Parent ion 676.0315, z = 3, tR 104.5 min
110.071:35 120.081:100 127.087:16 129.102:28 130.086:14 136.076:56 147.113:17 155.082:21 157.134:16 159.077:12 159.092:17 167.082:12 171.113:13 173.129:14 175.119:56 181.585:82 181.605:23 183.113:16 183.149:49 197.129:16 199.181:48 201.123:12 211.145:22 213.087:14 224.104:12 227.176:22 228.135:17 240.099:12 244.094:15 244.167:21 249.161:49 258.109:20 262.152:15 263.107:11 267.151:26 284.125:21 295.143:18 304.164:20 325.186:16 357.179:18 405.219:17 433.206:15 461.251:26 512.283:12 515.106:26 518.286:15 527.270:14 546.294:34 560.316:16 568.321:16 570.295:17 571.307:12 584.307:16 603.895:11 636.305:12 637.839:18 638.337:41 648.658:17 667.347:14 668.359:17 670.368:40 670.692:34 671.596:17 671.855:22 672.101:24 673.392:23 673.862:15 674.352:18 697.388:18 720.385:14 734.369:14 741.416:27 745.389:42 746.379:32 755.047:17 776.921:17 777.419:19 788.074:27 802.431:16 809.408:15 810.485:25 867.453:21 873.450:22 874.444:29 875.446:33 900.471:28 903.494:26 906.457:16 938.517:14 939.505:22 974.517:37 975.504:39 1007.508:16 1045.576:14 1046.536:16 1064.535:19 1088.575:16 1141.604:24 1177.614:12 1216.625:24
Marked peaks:
m/z 175.12: y1+
m/z 304.16: y2+
m/z 433.21: y3+
m/z 546.29: y4+
m/z 674.35: y5+
m/z 745.39: y6+
m/z 874.44: y7+
m/z 1088.58: y9+
m/z 1216.63: y10+
m/z 900.47: y16++
m/z 227.18: b2+
m/z 697.39: b7+
m/z 810.49: b8+
m/z 938.52: b9+
m/z 720.39: y12-H2O++
m/z 199.18: a2+
m/z 670.37: prec-NH3+++
m/z 228.14: internal GAV
m/z 357.18: internal DQI
Proposed peptides:
1. IIGAVDQIQLTQ(+0.98)AQLEER (prob. 50%)
2. IIGAVDQIQ(+0.98)LTQAQLEER (prob. 45%)
The doubt is over which residue is modified.
Source protein: Caveolae-associated protein 1 (CAVIN1, Q6NZI2); Species: Homo sapiens; Observed mass: 2025.073 Da

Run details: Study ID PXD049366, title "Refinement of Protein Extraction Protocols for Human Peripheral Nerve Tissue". The sample was taken from Homo sapiens. Recorded for this sample: material: sural nerve tissue, fresh frozen; extract: RIPA buffer then 8 M urea, Bullet Blender; dose: 4700 µg tissue. Digested with trypsin. How were the spectra acquired? On Orbitrap Eclipse, using HCD.